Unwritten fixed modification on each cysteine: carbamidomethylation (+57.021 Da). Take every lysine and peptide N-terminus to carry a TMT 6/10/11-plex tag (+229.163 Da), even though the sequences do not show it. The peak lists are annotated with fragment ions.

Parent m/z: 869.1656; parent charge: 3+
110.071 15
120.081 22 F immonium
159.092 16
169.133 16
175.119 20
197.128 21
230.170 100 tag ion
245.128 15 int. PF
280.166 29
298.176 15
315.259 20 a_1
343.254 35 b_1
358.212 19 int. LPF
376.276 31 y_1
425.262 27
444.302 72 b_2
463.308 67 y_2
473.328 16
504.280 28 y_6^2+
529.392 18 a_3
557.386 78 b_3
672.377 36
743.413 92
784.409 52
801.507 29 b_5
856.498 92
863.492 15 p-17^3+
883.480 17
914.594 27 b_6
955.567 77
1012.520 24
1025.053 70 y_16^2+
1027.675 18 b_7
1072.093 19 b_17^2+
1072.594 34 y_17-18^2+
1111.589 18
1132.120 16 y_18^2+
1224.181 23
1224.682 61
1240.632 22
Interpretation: LTLPFLLLQGSADRLCDSK
ID confidence: 99%
PTMs: only the fixed ones | Elemental formula: C111[13C]8H199N27[15N]2O33S | Monoisotopic mass: 2604.4715 Da | Precursor mass error: +1.3 ppm | Explained intensity: 52% | Bond coverage: 9 of 18 | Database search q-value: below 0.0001 | From protein: Monoglyceride lipase (Mgll, O35678) | Position in protein: 227-245 | Organism: Mus musculus | Observed mass: 2604.475 Da | Stretches of unproven order: P4-F5, L8-D13, R14-D17

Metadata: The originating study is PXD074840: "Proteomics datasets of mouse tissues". This sample is of Mus musculus origin. Sample conditions: strain: C57BL/6N; sex: male and female mixed in TMT set. The protease used was trypsin. Spectra were acquired by HCD fragmentation; the instrument was Orbitrap Exploris 240.